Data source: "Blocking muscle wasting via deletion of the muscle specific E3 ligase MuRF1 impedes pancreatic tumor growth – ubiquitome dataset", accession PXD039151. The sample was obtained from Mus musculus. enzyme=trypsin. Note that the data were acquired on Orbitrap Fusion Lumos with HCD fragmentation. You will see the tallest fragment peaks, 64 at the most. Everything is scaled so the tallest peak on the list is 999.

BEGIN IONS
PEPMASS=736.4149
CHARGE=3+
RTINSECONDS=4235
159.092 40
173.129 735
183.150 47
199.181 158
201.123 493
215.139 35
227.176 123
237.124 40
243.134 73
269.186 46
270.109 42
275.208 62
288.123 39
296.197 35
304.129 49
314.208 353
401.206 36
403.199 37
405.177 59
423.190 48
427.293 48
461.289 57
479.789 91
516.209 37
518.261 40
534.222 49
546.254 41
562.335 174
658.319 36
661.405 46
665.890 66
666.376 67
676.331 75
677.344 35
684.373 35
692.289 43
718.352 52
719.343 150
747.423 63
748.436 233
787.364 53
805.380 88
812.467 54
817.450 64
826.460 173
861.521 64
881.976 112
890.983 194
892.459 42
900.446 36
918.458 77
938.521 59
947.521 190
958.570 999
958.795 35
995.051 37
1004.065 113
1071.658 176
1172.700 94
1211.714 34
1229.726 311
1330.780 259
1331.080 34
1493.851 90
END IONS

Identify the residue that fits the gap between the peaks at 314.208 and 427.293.
The observed gap, 113.085, agrees with the residue mass of leucine or isoleucine (L/I), 113.084.

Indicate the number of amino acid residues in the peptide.
It has 20 residues.

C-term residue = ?
Lysine, written K.

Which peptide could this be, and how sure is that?
SIILEGTYTGTLPISVTWKK (0.99)

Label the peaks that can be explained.
imm. W at 159.092, a2 at 173.129, int(II-CO) at 199.181, b2 at 201.123, int(TL) at 215.139, int(II) at 227.176, int(LE) at 243.134, y2 at 275.208, b3-H2O at 296.197, b3 at 314.208, int(LEGT) at 401.206, int(GTYT) at 423.190, b4 at 427.293, y3 at 461.289, y8²⁺ at 479.789, y4 at 562.335, y5 at 661.405, y12²⁺ at 665.890, int(PISVTW) at 684.373, y13²⁺ at 747.423, y6 at 748.436, y15-H2O²⁺ at 817.450, y15²⁺ at 826.460, y7 at 861.521, y16-H2O²⁺ at 881.976, y16²⁺ at 890.983, y17-H2O²⁺ at 938.521, y17²⁺ at 947.521, y8 at 958.570, y18-H2O²⁺ at 995.051, y18²⁺ at 1004.065, y9 at 1071.658, y10 at 1172.700, y11-H2O at 1211.714, y11 at 1229.726, y12 at 1330.780, y13 at 1493.851

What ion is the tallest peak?
What appears at m/z 958.570 is y8, namely the last 8 residues (PISVTWKK), charge 1+.

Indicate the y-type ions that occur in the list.
y2, y3, y4, y5, y6, y7, y8, y9, y10, y11, y12, y13, y15, y16, y17 and y18.